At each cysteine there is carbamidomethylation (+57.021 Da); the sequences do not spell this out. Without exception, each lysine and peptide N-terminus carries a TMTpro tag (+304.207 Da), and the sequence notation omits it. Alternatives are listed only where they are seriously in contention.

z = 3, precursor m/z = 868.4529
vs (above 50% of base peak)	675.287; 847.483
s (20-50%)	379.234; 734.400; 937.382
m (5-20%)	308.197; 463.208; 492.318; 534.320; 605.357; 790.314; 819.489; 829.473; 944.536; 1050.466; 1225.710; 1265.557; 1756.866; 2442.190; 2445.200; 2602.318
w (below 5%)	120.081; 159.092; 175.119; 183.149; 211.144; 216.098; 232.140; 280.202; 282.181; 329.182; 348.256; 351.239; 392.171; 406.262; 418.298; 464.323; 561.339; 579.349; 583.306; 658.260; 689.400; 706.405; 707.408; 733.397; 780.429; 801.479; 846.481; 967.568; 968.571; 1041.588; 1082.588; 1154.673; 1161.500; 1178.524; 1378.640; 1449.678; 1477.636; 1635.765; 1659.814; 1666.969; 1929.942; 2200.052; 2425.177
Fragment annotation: 175.119 is y1+ | 232.140 is y2+ | 392.171 is y3+ | 463.208 is y4+ | 675.287 is y6+ | 790.314 is y7+ | 937.382 is y8+ | 1050.466 is y9+ | 1178.524 is y10+ | 1265.557 is y11+ | 1378.640 is y12+ | 1449.678 is y13+ | 1659.814 is y15+ | 1756.866 is y16+ | 406.262 is b1+ | 534.320 is b2+ | 605.357 is b3+ | 734.400 is b4+ | 847.483 is b5+ | 944.536 is b6+ | 1041.588 is b7+ | 1154.673 is b8+ | 1225.710 is b9+ | 1666.969 is b13+ | 658.260 is y6-NH3+ | 1161.500 is y10-NH3+ | 829.473 is b5-H2O+ | 706.405 is a4+ | 819.489 is a5+ | 183.149 is LP-CO internal | 211.144 is LP internal | 216.098 is SQ internal | 282.181 is PLA internal | 308.197 is LPP internal | 329.182 is LSQ internal | 379.234 is PPLA internal | 492.318 is PPLAL internal | 579.349 is PPLALS internal | 120.081 is imm(F)
Match: TQAELPPLALSQLFDPDACGR
P(correct): 0.99
Calculated monoisotopic mass: 2602.3386 Da
Error: -0.7 ppm
Explained intensity: 85%
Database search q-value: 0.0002
From protein: NLR family member X1 (Nlrx1, Q5FVQ8)
Location: 135-155
Observed mass: 2602.337 Da
Residues whose order the peaks leave open: P16-D17

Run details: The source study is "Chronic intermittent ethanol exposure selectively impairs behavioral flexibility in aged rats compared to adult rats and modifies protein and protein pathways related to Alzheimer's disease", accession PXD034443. Sampled organism(s): Rattus norvegicus. Sample details: material: hippocampus; time: aged (70 weeks old at start); tmt mix: ethanol gavage and water gavage rats; fraction: 17. Protease used: trypsin. Recorded on Q Exactive HF.